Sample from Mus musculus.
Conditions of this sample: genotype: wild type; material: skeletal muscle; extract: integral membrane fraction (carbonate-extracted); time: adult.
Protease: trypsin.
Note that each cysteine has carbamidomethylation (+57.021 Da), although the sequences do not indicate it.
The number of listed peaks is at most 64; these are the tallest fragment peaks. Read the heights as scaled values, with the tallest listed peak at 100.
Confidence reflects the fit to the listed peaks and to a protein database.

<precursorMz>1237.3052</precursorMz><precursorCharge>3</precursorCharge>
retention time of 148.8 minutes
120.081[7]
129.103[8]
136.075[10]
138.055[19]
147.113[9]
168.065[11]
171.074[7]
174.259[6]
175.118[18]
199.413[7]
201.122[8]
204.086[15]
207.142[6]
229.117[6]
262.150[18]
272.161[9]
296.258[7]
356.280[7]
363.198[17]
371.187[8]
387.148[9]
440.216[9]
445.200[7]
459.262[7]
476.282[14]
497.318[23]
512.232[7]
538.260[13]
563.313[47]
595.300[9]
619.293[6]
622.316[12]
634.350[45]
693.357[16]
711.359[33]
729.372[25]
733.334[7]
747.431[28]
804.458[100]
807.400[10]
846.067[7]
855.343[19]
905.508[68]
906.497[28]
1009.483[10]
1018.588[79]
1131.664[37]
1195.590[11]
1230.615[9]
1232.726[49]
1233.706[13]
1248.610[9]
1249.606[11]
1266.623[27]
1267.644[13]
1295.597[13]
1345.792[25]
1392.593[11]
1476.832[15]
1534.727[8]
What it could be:
  SLASTPTAPSNPAAPDNAAQEELMITLITGLASLTSR	0.99
Calculated monoisotopic mass: 3708.8880 Da | Share of listed intensity explained: 67% | Source protein: Mitofusin-1 (Mfn1, Q811U4) | Taxon: Mus musculus | Stretches of unproven order: S1-L2, S4-A8, P9-A13, P15-L23
Fragment matches: 175.118 [y1], 201.122 [b2], 262.150 [y2], 272.161 [b3], 363.198 [y3], 387.148 [QEE internal], 459.262 [y4-NH3], 476.282 [y4], 538.260 [PSNPAA internal], 563.313 [y5], 634.350 [y6], 711.359 [b8-H2O], 729.372 [b8], 747.431 [y7], 804.458 [y8], 905.508 [y9], 1009.483 [b11-H2O], 1018.588 [y10], 1131.664 [y11], 1195.590 [b13], 1232.726 [y12], 1248.610 [b14-H2O], 1249.606 [b14-NH3], 1266.623 [b14], 1345.792 [y13], 1476.832 [y14]